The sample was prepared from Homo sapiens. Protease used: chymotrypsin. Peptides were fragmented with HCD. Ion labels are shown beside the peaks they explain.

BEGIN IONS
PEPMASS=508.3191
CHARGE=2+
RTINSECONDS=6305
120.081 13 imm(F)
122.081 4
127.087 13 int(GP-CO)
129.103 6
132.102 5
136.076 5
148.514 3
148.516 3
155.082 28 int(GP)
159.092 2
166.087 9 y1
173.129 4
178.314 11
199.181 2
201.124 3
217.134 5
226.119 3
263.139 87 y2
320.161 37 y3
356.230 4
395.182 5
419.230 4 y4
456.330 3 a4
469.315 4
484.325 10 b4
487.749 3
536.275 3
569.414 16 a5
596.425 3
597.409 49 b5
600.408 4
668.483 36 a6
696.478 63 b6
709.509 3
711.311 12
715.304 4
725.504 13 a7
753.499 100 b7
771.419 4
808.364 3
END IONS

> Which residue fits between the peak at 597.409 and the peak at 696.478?
The two peaks differ by 99.069; this matches valine (V), residue mass 99.068.

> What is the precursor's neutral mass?
(m/z − 1.00728) × 2 = 1014.624 Da.

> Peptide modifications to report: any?
The answer is no.

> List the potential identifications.
RLTIIVGPF, probability 99%

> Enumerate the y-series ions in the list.
y1, y2, y3 and y4.